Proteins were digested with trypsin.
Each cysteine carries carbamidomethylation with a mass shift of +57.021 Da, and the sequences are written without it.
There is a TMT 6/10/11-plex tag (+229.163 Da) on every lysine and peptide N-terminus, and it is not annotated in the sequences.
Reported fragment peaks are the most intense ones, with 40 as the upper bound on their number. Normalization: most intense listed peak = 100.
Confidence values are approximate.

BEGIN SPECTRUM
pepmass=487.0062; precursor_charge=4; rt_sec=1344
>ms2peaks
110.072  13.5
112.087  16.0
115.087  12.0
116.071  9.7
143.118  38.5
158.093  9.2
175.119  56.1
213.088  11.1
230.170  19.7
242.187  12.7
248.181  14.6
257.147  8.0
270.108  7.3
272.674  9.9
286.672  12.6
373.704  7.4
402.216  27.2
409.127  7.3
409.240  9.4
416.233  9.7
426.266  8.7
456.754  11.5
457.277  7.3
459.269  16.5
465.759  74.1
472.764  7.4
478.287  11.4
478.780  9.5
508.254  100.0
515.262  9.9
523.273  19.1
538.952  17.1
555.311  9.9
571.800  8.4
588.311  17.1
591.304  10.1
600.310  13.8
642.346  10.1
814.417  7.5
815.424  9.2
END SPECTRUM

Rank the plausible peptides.
RGESSGPDVSREGVQR
Confidence: near certain

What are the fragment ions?
508.254	b_8++
465.759	y_8++
175.119	y_1
402.216	b_6++
230.170	cleaved tag
523.273	y_9++
588.311	y_5
459.269	y_4
112.087	immonium R-NH3
600.310	y_11++
286.672	b_3++
456.754	y_8-H2O++
213.088	PD internal
591.304	y_11-H2O++
642.346	b_4-NH3
515.262	b_13+++
555.311	b_3-NH3
158.093	y_1-NH3
426.266	b_2-NH3
571.800	y_10++
814.417	y_7-NH3
373.704	b_5++
270.108	GPD internal

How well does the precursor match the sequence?
Compared with the calculated m/z (487.0067), the error amounts to -1.0 ppm.

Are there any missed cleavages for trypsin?
2 found, after R1 and R11.

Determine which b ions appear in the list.
b3, b5, b6, b8 and b13.